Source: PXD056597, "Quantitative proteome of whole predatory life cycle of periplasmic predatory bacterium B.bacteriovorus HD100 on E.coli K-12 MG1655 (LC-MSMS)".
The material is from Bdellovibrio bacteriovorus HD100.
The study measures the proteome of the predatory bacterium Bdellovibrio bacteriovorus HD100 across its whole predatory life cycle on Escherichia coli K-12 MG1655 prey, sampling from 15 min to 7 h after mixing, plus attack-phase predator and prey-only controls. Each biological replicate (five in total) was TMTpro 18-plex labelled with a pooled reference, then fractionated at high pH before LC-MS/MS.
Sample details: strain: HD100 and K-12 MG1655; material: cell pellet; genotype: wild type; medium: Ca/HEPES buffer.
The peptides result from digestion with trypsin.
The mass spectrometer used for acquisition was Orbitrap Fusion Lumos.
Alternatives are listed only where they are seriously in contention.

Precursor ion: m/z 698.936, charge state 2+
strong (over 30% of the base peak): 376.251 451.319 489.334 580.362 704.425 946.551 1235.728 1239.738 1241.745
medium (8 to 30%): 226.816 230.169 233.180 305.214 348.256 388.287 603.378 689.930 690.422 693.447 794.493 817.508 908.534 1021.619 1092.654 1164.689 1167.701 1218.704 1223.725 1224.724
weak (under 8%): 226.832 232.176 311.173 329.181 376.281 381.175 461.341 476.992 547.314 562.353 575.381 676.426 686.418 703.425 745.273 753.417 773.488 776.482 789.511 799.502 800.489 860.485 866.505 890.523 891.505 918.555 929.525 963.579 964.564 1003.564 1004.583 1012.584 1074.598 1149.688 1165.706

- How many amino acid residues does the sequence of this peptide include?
  7 residues in total.

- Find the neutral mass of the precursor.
  It comes to 1395.857 Da, via (m/z − 1.00728) × 2.

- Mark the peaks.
  305.214 is intact tag | 311.173 is internal LNT-H2O | 329.181 is internal LNT | 348.256 is a1 | 376.251 is b1 | 451.319 is y1 | 461.341 is a2 | 489.334 is b2 | 562.353 is y2-H2O | 575.381 is a3 | 580.362 is y2 | 603.378 is b3 | 676.426 is a4 | 686.418 is b4-H2O | 689.930 is parent-H2O++ | 690.422 is parent-NH3++ | 693.447 is y3 | 704.425 is b4 | 776.482 is y4-H2O | 789.511 is a5 | 794.493 is y4 | 799.502 is b5-H2O | 800.489 is b5-NH3 | 817.508 is b5 | 890.523 is y5-H2O | 891.505 is y5-NH3 | 908.534 is y5 | 918.555 is a6 | 929.525 is b6-NH3 | 946.551 is b6 | 1021.619 is y6

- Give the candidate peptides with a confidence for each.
  #1 [+304.2071]-ALNTLEK[+304.2071], 99%

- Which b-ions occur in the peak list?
  b1, b2, b3, b4, b5 and b6.

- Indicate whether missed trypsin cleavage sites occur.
  No missed sites.